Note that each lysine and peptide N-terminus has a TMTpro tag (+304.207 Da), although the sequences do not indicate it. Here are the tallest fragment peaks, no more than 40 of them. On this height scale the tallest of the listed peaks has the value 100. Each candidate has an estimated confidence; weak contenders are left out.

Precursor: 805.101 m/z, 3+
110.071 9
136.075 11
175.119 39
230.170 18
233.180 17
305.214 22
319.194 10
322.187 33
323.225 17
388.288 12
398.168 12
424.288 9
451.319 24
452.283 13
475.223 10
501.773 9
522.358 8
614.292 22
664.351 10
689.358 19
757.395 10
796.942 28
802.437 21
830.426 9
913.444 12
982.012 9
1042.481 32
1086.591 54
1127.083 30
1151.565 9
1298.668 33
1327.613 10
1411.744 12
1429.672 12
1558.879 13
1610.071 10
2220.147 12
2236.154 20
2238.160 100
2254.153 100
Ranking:
  FKTTGLDEGLEYEFR (99%)
Modified residues: only the fixed ones
Elemental formula: C98[13C]14H171N21[15N]4O33
Matched intensity: 24%
Protein's organism: Mus musculus
Neutral mass: 2412.281 Da
Stretches of unproven order: K2-T4, G5-D7, G9-E11, Y12-E13
Ions assigned:
110.071 9 none
136.075 11 immonium Y
175.119 39 y1
230.170 18 none
233.180 17 none
305.214 22 whole tag
319.194 10 none
322.187 33 y2
323.225 17 none
388.288 12 none
398.168 12 none
424.288 9 a1
451.319 24 none
452.283 13 b1
475.223 10 none
501.773 9 none
522.358 8 none
614.292 22 y4
664.351 10 none
689.358 19 none
757.395 10 none
796.942 28 none
802.437 21 none
830.426 9 none
913.444 12 y7
982.012 9 none
1042.481 32 y8
1086.591 54 none
1127.083 30 none
1151.565 9 none
1298.668 33 none
1327.613 10 y11
1411.744 12 none
1429.672 12 none
1558.879 13 none
1610.071 10 none
2220.147 12 none
2236.154 20 none
2238.160 100 none
2254.153 100 none

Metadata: Species sampled: Mus musculus. Recorded for this sample: strain: C57BL/6J; genotype: wild type; mixed in run: ages 6, 15, 24 and 30 months. Digestion of the proteins employed trypsin. For these measurements the instrument was Orbitrap Fusion Lumos.